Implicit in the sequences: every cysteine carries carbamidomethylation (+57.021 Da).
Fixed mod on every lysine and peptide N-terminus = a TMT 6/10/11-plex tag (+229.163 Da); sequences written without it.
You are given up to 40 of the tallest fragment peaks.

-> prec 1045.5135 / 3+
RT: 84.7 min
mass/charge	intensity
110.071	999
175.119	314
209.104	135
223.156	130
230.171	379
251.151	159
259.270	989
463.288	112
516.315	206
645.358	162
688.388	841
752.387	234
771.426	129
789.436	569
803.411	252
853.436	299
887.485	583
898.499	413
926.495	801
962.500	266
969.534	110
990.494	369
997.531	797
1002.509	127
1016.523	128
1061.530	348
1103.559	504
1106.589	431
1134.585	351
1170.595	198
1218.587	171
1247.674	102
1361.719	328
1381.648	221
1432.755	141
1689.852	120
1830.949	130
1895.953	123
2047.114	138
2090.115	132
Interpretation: M(+15.99)LFDTHAHLNAEQYDTDLEEVIER
Estimated confidence: very likely
Runners-up: -
Modifications: oxidation on M1; Calculated monoisotopic mass: 3133.4865 Da; Error: +10.2 ppm; Share of listed intensity explained: 71%; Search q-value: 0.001; Protein: Uncharacterized metal-dependent hydrolase YabD (yabD, P37545); Location: 1-24; Neutral mass: 3133.519 Da; Stretches of unproven order: M1-D4, H8-Q13, L18-E19, V21-E23
Peak labels:
110.07: imm. H
175.12: y1
230.17: tag ion
516.32: y4
645.36: y5
688.39: b4-CH4SO
752.39: b4
789.44: b5-CH4SO
853.44: b5
887.49: y7
926.50: b6-CH4SO
962.50: a6
990.49: b6
997.53: b7-CH4SO
1002.51: y8
1061.53: b7
1103.56: y9
1134.59: b8-CH4SO
1218.59: y10
1247.67: b9-CH4SO
1361.72: b10-CH4SO
1381.65: y11
1432.76: b11-CH4SO
1689.85: b13-CH4SO

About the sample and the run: The biological material was derived from Bacillus subtilis PY79. Protein digestion was performed with trypsin. Analysis was carried out on Orbitrap Fusion.